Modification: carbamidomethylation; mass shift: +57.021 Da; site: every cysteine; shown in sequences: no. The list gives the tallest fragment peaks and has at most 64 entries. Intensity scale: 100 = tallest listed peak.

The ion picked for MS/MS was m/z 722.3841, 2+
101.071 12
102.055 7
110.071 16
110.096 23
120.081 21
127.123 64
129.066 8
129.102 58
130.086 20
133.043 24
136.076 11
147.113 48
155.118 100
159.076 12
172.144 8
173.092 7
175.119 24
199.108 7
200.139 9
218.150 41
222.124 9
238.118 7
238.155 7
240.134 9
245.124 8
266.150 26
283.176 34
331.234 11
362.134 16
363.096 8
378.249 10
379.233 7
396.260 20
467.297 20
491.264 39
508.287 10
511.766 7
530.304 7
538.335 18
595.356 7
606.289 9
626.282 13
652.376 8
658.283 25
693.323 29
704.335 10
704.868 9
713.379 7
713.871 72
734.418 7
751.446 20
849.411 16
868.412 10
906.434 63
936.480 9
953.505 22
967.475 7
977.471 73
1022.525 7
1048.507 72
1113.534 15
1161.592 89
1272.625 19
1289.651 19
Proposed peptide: (+26.02)-KQLAAGGVSDCLAK
Posterior probability: 90%
PTMs: an acetaldehyde adduct on the N-terminus | Error: -1.0 ppm | Cleavages seen: 13 of 13 | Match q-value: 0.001 | Taxon: Mus musculus
Fragment assignments:
101.071 12 imm(Q)
102.055 7 none
110.071 16 none
110.096 23 none
120.081 21 none
127.123 64 a(1)
129.066 8 int AG
129.102 58 y(1)-H2O
130.086 20 y(1)-NH3
133.043 24 imm(C(cam))
136.076 11 none
147.113 48 y(1)
155.118 100 b(1)
159.076 12 none
172.144 8 none
173.092 7 none
175.119 24 none
199.108 7 none
200.139 9 y(2)-H2O
218.150 41 y(2)
222.124 9 none
238.118 7 none
238.155 7 none
240.134 9 none
245.124 8 none
266.150 26 b(2)-NH3
283.176 34 b(2)
331.234 11 y(3)
362.134 16 none
363.096 8 int SDC
378.249 10 b(3)-H2O
379.233 7 b(3)-NH3
396.260 20 b(3)
467.297 20 b(4)
491.264 39 y(4)
508.287 10 none
511.766 7 none
530.304 7 none
538.335 18 b(5)
595.356 7 b(6)
606.289 9 y(5)
626.282 13 none
652.376 8 b(7)
658.283 25 none
693.323 29 y(6)
704.335 10 none
704.868 9 none
713.379 7 prec-H2O++
713.871 72 prec-NH3++
734.418 7 b(8)-NH3
751.446 20 b(8)
849.411 16 y(8)
868.412 10 none
906.434 63 y(9)
936.480 9 b(10)-NH3
953.505 22 b(10)
967.475 7 none
977.471 73 y(10)
1022.525 7 none
1048.507 72 y(11)
1113.534 15 b(11)
1161.592 89 y(12)
1272.625 19 y(13)-NH3
1289.651 19 y(13)

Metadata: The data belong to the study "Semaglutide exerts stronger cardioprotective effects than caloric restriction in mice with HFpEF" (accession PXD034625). Organism of origin: Mus musculus. Aged female mice were fed a high-fat diet with angiotensin II infusion to model HFpEF, then treated with semaglutide, vehicle or pair feeding, and compared with chow controls. Left ventricle and plasma proteomes were measured. Proteins from plasma digested with trypsin, peptides fractionated offline (Dionex Ultimate 3000), separated by Easy-nLC 1200 and measured on Orbitrap Exploris 480 or Q Exactive HF; DDA library runs, DIA for samples. Sample conditions: material: blood plasma. Protein cleavage by trypsin. The data were collected using HCD fragmentation.